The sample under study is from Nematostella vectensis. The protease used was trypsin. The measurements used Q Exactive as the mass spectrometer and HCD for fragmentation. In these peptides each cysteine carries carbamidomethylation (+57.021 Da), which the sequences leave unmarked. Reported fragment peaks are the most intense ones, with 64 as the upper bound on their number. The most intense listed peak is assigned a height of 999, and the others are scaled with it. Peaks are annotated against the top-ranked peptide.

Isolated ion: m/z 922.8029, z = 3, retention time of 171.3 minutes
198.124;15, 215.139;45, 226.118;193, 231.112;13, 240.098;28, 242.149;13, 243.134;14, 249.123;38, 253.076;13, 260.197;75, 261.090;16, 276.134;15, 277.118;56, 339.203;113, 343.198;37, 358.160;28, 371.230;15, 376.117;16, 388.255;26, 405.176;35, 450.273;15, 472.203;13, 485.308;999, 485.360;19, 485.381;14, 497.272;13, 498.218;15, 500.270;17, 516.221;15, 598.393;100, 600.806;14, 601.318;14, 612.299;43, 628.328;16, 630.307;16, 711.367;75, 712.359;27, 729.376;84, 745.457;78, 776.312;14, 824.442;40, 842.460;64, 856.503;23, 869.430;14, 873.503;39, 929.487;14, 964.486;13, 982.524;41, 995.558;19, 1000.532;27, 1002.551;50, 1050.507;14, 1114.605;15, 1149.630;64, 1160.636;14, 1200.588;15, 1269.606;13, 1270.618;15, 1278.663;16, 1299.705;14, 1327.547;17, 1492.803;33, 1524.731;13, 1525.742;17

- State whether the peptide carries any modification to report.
  None to report.

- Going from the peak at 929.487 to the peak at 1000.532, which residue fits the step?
  A residue mass of 71.037, that of alanine (A), matches the observed gap of 71.045.

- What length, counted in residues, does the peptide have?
  24 amino acid residues.

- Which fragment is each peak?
  y2 = 260.197 | y3 = 388.255 | y4 = 485.308 | y5 = 598.393 | y6 = 745.457 | y7 = 873.503 | y8 = 1002.551 | y9 = 1149.630 | y10 = 1278.663 | y12 = 1524.731 | b2 = 215.139 | b3 = 343.198 | b6 = 630.307 | b7 = 729.376 | b8 = 842.460 | b9 = 929.487 | b10 = 1000.532 | y3-17 = 371.230 | y7-17 = 856.503 | b5-18 = 497.272 | b6-18 = 612.299 | b7-18 = 711.367 | b7-17 = 712.359 | b8-18 = 824.442 | b10-18 = 982.524 | internal PQ-28 = 198.124 | internal PQ = 226.118 | internal LQ = 242.149 | internal LE = 243.134 | internal EF-28 = 249.123 | internal ME = 261.090 | internal QF = 276.134 | internal EF = 277.118 | internal IPQ = 339.203 | internal LED = 358.160 | internal EDM = 376.117 | internal FEQ = 405.176 | y12 isotope = 1525.742

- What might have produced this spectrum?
  1. TLQATDVISALEDMEFEQFIPQLK: 99%

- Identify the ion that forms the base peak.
  The peak at m/z 485.308 is assigned to y4, which represents the last 4 residues (PQLK), charge 1+.

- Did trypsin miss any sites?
  Missed sites: 0.